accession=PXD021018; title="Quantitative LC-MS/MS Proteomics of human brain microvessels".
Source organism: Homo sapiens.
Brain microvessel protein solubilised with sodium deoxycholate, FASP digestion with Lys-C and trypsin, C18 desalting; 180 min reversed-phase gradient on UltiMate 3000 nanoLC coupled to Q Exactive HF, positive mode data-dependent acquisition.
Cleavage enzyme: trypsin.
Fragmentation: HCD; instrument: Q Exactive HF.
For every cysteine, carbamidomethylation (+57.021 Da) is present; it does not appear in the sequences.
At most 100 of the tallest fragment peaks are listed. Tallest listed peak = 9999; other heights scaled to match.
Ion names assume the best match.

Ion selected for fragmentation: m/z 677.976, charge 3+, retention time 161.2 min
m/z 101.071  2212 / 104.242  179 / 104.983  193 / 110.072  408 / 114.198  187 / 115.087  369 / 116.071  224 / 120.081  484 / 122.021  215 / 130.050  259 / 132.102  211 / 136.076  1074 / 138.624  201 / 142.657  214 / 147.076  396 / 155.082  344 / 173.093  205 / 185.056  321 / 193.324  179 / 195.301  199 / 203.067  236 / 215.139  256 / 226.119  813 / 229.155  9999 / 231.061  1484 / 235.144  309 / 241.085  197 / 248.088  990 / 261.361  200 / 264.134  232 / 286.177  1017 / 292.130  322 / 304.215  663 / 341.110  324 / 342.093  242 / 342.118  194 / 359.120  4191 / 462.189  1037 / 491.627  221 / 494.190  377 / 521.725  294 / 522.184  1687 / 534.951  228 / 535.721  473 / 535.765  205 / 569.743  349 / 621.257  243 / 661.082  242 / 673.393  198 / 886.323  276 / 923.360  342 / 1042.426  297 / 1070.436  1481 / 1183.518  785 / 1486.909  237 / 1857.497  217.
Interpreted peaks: 132.10 -> y1+ +L, 229.16 -> y2+ +P, 231.06 -> b2+ +DD, 359.12 -> b3+ +Q, 522.18 -> b4+ +Y, 621.26 -> b5+ +V, 341.11 -> b3-H2O+, 342.09 -> b3-NH3+, 203.07 -> a2+, 494.19 -> a4+, 226.12 -> internal-PQ, 264.13 -> internal-QY-CO, 292.13 -> internal-QY, 101.07 -> immonium Q, 110.07 -> immonium H, 120.08 -> immonium F, 136.08 -> immonium Y
Likeliest peptide: DDQYVPQCDDLGHFIPL
Confidence: 90%
Chemical formula: C90H130N22O30S
Calculated mass: 2030.9044 Da
Intensity explained: 63%
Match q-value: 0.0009
Protein match: Nidogen-2 (NID2, Q14112)
Location: 1036-1052
Organism: Homo sapiens
Neutral mass: 2030.906 Da
Termini: one end was not made by the enzyme